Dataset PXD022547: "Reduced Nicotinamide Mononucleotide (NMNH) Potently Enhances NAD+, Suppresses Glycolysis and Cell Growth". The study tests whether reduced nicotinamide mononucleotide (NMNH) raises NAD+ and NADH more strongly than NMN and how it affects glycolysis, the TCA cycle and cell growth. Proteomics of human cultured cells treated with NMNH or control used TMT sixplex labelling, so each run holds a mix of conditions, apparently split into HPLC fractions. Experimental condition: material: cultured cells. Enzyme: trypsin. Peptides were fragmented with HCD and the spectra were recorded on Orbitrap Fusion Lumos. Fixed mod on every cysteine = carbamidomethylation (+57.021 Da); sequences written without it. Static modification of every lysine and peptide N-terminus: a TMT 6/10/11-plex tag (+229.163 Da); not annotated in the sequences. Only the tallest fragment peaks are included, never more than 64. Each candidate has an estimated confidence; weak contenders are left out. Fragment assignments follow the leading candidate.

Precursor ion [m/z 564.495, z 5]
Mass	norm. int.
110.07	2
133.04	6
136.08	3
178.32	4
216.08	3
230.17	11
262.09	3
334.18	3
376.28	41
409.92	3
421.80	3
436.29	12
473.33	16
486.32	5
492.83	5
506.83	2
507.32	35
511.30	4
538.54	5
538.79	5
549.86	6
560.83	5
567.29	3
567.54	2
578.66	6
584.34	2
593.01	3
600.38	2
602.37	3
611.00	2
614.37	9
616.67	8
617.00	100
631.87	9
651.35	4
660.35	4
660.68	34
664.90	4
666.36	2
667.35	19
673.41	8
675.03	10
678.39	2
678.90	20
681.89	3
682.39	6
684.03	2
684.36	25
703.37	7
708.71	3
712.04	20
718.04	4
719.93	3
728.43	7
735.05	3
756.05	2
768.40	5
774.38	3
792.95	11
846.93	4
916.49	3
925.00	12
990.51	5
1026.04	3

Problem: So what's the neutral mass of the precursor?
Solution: It comes to 2817.439 Da, via (m/z − 1.00728) × 5.

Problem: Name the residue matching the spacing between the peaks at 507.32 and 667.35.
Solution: They sit 160.03 apart, and that matches cysteine (C) with carbamidomethylation (residue mass 160.03).

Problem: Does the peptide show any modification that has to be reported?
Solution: No, nothing to report.

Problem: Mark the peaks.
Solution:
133.04 Imm-C(cam)
136.08 Imm-Y
230.17 cleaved tag
262.09 int(TC)
334.18 y(3)(2+)
376.28 y(1)
421.80 b(4)(2+)
486.32 b(5)(2+)
507.32 y(2)
578.66 b(11)(3+)
617.00 b(12)(3+)
660.68 b(13)(3+)
667.35 y(3)
684.36 b(14)(3+)
718.04 b(15)(3+)
719.93 b(9)-17(2+)
768.40 y(4)
916.49 b(12)-17(2+)
925.00 b(12)(2+)
990.51 b(13)(2+)
1026.04 b(14)(2+)

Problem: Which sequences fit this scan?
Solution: AKLAEQAERYDDMATCMK
Confidence: secure, 99%